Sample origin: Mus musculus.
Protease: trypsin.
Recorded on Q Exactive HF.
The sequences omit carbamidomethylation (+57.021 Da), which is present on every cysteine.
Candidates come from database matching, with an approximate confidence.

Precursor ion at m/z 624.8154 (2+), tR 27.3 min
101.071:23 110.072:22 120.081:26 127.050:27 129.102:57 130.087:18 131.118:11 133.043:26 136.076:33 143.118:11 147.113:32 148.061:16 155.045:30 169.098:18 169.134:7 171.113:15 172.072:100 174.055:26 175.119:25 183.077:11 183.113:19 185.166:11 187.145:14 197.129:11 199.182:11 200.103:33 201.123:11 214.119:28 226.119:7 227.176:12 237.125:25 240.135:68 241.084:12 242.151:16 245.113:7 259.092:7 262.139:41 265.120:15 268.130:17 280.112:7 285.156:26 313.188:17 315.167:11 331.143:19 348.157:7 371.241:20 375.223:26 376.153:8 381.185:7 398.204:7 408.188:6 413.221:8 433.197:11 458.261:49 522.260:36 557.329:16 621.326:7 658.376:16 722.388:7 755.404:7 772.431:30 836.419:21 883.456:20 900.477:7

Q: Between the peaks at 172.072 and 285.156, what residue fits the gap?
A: The interval measures 113.084 and matches leucine or isoleucine (L/I), residue mass 113.084.

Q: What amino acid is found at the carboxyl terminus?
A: Lysine, symbol K.

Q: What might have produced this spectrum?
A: GNIQNTVM(+15.99)LDK
Confidence: 99%

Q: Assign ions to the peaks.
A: {"b2": 172.072, "y1-H2O": 129.102, "y4-CH4SO": 458.261, "y2": 262.139, "y4": 522.260, "y1": 147.113, "b2-NH3": 155.045, "y3": 375.223, "b3": 285.156, "Imm-Q": 101.071, "y7": 836.419, "y1-NH3": 130.087, "b3-NH3": 268.130, "y5-CH4SO": 557.329, "y6-CH4SO": 658.376, "internal NTV": 315.167, "internal M(+15.99)LD": 376.153, "internal TVM(+15.99)": 348.157, "y2-NH3": 245.113, "y8-CH4SO": 900.477, "y5": 621.326}

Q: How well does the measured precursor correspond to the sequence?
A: Theoretical m/z 624.8163; mass error -1.4 ppm.

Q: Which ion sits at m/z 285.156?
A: It is b3 at m/z 285.156: the first 3 residues (GNI), charge 1+.